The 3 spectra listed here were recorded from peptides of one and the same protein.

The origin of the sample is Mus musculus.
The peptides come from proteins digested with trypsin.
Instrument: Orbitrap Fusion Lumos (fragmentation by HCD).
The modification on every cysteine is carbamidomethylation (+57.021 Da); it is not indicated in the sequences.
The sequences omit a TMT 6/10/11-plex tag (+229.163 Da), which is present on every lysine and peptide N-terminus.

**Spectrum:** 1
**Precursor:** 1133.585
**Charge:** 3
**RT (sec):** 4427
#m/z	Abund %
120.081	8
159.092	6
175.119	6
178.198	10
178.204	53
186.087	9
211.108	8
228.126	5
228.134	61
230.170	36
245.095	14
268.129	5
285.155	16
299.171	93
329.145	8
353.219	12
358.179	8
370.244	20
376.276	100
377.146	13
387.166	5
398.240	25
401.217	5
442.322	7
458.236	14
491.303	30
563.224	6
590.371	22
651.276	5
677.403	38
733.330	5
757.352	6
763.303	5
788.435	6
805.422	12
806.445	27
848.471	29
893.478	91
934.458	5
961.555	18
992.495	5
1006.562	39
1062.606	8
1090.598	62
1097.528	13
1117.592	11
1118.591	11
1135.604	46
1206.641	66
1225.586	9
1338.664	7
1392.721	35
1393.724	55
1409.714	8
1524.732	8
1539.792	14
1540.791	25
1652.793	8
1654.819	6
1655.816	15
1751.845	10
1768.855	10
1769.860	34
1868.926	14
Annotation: 120.081 -> imm(F) | 175.119 -> y1 | 230.170 -> whole tag | 401.217 -> y3 | 442.322 -> b2 | 458.236 -> y4 | 805.422 -> y7 | 848.471 -> b5 | 934.458 -> y8 | 961.555 -> b6 | 1062.606 -> a7 | 1090.598 -> b7 | 1097.528 -> y9 | 1225.586 -> y10 | 1338.664 -> y11 | 1409.714 -> y12 | 1524.732 -> y13 | 1652.793 -> y14 | 1751.845 -> y15
Leading candidate: IVYQDIEPM(ox)IVTVQDALQYESFIGPER - 99%

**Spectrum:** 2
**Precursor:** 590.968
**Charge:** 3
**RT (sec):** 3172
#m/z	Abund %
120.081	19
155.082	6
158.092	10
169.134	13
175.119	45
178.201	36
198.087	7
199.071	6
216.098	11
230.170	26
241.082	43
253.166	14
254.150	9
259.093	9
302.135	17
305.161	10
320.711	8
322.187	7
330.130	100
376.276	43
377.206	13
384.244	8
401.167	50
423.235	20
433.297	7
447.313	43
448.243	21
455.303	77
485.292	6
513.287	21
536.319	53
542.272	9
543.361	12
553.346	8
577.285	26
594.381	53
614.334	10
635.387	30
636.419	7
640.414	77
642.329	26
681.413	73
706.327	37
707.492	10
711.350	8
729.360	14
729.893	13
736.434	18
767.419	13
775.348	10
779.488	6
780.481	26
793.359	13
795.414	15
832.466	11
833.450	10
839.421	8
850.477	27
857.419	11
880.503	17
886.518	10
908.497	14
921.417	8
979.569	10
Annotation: 120.081 -> imm(F) | 158.092 -> y1-NH3 | 175.119 -> y1 | 230.170 -> whole tag | 305.161 -> y2-NH3 | 322.187 -> y2 | 330.130 -> int. AEE | 377.206 -> b1 | 384.244 -> b2-CH4SO | 423.235 -> y3 | 448.243 -> b2 | 513.287 -> b3-CH4SO | 536.319 -> y4 | 577.285 -> b3 | 635.387 -> y5 | 642.329 -> b4-CH4SO | 706.327 -> b4 | 729.360 -> b5-CH4SO | 736.434 -> y6 | 775.348 -> b5-H2O | 793.359 -> b5 | 832.466 -> y7-H2O | 833.450 -> y7-NH3 | 850.477 -> y7 | 857.419 -> b6-CH4SO | 921.417 -> b6
Leading candidate: M(ox)AEESQNTVLTFR - 99%

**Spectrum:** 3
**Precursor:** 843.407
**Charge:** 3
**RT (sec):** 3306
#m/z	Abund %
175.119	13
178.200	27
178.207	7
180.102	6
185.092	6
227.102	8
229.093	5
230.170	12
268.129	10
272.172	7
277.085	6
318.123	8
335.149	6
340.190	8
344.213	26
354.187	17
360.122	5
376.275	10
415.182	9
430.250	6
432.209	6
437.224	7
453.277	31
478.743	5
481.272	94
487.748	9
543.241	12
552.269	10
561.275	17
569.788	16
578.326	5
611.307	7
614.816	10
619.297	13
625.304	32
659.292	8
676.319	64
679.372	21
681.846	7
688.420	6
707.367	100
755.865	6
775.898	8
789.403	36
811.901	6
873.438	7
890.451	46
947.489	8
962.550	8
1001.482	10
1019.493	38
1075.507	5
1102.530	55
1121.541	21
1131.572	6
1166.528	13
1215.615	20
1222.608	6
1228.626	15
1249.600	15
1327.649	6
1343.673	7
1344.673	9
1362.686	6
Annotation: 175.119 -> y1 | 185.092 -> int. PS | 227.102 -> int. PE | 229.093 -> int. GGN | 230.170 -> whole tag | 277.085 -> int. M(ox)E | 318.123 -> y2-NH3 | 335.149 -> y2 | 344.213 -> b1 | 354.187 -> b4^2+ | 415.182 -> int. EPST | 437.224 -> b6-H2O^2+ | 453.277 -> a2 | 481.272 -> b2 | 487.748 -> b7-H2O^2+ | 543.241 -> int. PSTEQ | 552.269 -> b8-H2O^2+ | 561.275 -> b8^2+ | 578.326 -> b3 | 619.297 -> y5 | 625.304 -> b9^2+ | 659.292 -> y6-NH3 | 676.319 -> y6 | 679.372 -> a4 | 681.846 -> b10^2+ | 707.367 -> b4 | 789.403 -> y7 | 873.438 -> b6-H2O | 890.451 -> y8 | 1001.482 -> y9-H2O | 1019.493 -> y9 | 1102.530 -> y10-CH4SO | 1121.541 -> b8 | 1166.528 -> y10 | 1215.615 -> y11-CH4SO | 1249.600 -> b9 | 1343.673 -> y12-CH4SO | 1344.673 -> b10-H2O | 1362.686 -> b10
Leading candidate: NHPEPSTEQIM(ox)ETLGGNLCR - 99%

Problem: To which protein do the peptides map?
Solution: Aldehyde oxidase 3 (Aox3, G3X982).

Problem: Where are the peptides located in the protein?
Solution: NHPEPSTEQIMETLGGNLCR (134-153), MAEESQNTVLTFR (225-237), IVYQDIEPMIVTVQDALQYESFIGPER (691-717).

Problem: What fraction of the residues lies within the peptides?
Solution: 4%, that is 60 of 1335 residues.